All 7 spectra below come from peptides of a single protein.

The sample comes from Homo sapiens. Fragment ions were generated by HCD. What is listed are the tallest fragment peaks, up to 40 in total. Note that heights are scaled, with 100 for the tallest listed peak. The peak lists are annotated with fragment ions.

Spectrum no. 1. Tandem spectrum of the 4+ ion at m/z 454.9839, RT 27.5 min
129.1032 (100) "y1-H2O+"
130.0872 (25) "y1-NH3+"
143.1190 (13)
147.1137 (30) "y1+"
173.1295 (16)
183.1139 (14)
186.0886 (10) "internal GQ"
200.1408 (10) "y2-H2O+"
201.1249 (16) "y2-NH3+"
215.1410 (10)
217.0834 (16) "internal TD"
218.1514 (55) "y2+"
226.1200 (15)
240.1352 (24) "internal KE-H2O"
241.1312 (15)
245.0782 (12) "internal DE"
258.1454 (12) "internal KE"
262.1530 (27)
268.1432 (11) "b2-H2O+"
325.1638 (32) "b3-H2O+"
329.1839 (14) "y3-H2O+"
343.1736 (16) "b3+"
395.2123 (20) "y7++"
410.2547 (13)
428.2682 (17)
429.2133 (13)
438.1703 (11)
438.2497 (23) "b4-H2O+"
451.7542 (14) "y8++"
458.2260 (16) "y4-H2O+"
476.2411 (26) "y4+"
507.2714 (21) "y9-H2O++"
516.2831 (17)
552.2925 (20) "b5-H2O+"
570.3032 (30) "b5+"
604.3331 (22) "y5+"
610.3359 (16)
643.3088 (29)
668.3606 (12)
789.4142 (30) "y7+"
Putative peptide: [Carbamyl]-NKGLNTDELGQKEEAK
Assignment confidence: 0.99

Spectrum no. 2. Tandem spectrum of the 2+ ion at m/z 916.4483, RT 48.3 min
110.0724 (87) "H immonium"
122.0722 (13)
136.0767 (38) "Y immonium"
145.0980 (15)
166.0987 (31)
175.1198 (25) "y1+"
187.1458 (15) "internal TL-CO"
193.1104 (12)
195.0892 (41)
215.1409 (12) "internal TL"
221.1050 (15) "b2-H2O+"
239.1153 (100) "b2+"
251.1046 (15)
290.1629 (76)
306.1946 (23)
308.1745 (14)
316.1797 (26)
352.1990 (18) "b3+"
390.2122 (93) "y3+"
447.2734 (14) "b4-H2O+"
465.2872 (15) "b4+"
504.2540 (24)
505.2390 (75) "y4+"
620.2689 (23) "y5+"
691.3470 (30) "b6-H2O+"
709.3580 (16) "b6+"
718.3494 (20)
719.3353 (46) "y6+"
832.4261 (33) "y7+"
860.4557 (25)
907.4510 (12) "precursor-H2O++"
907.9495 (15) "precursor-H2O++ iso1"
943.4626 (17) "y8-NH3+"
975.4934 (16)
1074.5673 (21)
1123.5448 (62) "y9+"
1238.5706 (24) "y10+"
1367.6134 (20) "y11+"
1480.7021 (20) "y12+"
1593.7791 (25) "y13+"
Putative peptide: HTLLEDYQIVDN[Deamidated]SQR
Assignment confidence: 0.95

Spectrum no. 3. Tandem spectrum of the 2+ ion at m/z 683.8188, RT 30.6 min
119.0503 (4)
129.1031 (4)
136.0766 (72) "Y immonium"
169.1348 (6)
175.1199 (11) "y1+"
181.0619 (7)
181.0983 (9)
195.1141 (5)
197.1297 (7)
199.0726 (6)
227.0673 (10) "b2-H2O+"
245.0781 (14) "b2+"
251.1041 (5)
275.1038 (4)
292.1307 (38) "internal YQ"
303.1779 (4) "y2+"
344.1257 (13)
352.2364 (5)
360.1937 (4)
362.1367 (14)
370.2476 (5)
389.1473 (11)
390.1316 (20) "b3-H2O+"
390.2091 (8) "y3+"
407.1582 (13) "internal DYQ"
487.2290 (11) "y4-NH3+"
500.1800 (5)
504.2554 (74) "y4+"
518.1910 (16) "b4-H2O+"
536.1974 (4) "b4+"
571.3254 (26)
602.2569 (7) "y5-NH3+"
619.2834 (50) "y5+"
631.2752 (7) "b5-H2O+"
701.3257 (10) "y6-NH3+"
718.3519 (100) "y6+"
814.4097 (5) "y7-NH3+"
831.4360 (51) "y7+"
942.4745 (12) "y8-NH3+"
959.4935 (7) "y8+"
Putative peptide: EDYQIVDNSQR
Assignment confidence: 0.99

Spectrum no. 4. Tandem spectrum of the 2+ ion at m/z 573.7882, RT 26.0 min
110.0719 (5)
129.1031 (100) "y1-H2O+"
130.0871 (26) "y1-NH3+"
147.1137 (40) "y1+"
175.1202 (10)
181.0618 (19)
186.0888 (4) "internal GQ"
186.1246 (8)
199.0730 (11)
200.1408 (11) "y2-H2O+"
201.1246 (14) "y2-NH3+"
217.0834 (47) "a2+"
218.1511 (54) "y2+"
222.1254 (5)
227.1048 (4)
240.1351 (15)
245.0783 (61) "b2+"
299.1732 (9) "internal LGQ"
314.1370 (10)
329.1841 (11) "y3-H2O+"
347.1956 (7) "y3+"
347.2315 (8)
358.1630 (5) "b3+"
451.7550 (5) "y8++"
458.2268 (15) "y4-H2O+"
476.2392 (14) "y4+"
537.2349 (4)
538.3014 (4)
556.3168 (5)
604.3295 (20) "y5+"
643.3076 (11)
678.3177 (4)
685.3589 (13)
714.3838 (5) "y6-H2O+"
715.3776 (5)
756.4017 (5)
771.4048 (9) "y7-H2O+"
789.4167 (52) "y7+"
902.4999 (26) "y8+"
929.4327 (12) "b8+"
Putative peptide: DELGQKEEAK
Assignment confidence: 0.99

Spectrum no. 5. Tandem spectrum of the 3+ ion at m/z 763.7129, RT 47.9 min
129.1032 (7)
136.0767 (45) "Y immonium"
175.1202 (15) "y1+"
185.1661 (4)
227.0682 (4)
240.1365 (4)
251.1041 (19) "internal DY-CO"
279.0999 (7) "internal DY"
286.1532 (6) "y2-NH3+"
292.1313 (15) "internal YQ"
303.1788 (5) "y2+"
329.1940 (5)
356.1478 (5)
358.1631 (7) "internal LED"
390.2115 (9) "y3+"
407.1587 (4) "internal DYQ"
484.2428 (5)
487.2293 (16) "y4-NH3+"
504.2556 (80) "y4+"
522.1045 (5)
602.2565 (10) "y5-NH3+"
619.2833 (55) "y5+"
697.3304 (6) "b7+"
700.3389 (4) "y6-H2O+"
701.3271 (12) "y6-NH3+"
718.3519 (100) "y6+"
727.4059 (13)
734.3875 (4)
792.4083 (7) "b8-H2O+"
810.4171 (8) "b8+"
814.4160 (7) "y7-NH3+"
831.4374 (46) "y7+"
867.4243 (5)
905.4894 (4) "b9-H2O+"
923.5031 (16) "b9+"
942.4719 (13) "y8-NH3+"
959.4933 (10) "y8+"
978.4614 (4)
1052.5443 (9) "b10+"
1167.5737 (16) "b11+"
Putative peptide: ATQTGHTLLEDYQIVDNSQR
Assignment confidence: 0.99

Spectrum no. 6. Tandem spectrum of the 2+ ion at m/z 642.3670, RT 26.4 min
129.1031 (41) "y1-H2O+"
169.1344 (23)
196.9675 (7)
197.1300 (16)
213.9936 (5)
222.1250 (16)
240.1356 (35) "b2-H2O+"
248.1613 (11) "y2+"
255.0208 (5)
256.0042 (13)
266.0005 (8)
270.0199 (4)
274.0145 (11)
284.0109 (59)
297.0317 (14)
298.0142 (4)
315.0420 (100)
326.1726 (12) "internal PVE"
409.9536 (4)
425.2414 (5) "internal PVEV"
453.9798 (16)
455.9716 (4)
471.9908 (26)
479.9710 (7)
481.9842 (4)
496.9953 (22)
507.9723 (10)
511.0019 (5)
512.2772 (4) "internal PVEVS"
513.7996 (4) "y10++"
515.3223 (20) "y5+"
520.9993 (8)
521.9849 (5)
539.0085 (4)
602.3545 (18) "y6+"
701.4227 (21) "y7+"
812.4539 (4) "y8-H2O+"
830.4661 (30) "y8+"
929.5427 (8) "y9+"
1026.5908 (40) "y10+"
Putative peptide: EKPVEVSPAVTK
Assignment confidence: 0.99

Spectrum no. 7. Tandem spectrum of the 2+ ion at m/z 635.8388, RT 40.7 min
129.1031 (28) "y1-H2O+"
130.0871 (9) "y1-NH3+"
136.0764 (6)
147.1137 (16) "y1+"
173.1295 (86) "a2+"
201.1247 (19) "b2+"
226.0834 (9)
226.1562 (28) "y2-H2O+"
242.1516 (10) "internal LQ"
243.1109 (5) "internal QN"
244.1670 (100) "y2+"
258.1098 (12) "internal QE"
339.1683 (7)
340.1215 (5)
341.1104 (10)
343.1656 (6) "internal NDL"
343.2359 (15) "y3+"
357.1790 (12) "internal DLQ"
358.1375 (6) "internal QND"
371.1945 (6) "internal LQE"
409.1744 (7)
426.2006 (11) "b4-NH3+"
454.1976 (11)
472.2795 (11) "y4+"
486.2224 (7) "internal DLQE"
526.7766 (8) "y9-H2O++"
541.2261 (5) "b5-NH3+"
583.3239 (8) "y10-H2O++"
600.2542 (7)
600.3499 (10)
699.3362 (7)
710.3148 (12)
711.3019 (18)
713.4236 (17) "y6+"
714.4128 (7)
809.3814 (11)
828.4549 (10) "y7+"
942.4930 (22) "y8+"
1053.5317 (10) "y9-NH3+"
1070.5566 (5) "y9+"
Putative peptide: SLQNDLQEVPK
Assignment confidence: 0.99

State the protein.
Spartin (SPART, Q8N0X7).

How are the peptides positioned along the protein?
NKGLNTDELGQKEEAK (28-43), DELGQKEEAK (34-43), SLQNDLQEVPK (102-112), EKPVEVSPAVTK (464-475), ATQTGHTLLEDYQIVDNSQR (617-636), HTLLEDYQIVDNSQR (622-636), EDYQIVDNSQR (626-636).

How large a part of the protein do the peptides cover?
9% (59 of 666 residues).